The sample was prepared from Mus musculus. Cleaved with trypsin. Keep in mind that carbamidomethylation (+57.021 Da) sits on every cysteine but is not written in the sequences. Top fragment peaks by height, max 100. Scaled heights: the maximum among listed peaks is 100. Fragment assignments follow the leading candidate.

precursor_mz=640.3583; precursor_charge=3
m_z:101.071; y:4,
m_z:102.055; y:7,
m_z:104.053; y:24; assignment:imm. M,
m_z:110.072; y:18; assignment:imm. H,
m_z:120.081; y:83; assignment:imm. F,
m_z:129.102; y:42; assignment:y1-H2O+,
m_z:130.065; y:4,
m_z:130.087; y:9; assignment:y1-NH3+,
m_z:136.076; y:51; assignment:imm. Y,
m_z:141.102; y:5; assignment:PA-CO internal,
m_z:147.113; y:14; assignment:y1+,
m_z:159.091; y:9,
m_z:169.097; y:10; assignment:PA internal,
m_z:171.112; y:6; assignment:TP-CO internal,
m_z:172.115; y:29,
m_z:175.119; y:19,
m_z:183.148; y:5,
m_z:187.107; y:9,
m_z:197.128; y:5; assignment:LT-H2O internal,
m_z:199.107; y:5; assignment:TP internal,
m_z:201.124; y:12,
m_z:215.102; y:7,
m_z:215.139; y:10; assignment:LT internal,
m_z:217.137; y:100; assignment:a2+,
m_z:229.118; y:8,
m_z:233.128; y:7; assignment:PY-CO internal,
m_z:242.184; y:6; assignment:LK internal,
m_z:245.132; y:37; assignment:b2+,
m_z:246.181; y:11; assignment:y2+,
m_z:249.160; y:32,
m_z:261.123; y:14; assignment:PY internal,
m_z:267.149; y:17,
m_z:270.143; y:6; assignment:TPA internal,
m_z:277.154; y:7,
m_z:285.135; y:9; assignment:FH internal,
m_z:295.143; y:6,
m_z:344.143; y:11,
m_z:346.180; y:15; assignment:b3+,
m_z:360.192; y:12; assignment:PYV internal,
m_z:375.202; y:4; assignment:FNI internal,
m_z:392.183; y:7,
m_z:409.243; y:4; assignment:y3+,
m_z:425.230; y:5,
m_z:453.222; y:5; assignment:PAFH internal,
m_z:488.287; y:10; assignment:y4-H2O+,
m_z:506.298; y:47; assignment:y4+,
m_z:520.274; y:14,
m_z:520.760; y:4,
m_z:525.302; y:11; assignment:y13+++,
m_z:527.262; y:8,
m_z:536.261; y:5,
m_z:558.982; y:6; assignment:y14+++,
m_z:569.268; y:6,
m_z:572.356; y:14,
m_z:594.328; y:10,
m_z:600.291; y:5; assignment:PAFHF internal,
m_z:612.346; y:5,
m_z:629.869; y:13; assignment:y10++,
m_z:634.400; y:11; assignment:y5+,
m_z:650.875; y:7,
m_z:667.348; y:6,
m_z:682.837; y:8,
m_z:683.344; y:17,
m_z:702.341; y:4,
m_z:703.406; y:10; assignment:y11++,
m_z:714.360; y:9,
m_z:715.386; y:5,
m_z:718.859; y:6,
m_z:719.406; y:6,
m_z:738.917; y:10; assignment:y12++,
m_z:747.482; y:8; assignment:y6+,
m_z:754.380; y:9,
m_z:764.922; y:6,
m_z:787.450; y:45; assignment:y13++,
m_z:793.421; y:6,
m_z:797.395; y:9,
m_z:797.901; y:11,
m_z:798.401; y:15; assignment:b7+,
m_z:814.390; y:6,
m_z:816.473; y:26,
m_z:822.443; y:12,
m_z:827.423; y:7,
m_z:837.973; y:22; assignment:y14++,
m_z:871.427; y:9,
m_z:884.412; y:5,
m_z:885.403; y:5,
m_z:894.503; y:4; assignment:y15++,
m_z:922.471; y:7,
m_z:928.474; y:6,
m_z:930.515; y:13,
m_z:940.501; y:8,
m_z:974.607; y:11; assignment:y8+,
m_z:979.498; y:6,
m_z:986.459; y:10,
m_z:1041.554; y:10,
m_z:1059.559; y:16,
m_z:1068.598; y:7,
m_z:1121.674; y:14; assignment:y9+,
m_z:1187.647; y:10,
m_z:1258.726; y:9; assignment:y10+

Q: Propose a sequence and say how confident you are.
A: {"MLTPAFHFNILKPYVK": "99%"}